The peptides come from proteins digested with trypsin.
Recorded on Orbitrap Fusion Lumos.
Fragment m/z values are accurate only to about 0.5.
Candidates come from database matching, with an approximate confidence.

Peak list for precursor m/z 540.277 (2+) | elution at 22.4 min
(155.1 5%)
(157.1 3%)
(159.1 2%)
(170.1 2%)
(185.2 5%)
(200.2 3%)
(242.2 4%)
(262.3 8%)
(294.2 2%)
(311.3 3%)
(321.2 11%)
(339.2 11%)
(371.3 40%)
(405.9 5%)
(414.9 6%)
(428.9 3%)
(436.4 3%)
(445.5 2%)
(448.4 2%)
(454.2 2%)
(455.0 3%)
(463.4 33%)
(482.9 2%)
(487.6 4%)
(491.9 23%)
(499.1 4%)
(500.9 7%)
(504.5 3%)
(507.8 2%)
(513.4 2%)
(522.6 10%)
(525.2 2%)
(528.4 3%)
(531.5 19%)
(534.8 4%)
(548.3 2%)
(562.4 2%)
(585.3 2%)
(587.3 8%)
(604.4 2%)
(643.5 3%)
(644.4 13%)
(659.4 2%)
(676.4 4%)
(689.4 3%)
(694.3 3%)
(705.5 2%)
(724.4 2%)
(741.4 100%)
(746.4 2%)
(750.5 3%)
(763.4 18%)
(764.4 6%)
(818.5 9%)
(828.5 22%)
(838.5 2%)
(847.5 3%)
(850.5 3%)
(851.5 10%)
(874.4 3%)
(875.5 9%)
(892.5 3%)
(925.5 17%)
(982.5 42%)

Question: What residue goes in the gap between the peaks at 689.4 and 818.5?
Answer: The peaks are 129.1 apart, matching glutamate (E) with residue mass 129.0.

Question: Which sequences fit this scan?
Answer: PGPSPGPVESR
Match confidence: 0.99

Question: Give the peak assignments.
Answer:
741.4	y7
982.5	y10
371.3	y7++
463.4	y9++
491.9	y10++
828.5	y8
531.5	parent-H2O++
925.5	y9
644.4	y6
339.2	b4
321.2	b4-H2O
818.5	b9
587.3	y5
262.3	y2
155.1	b2
689.4	b8
436.4	b5
311.3	a4
294.2	y5++
724.4	y7-NH3
562.4	a7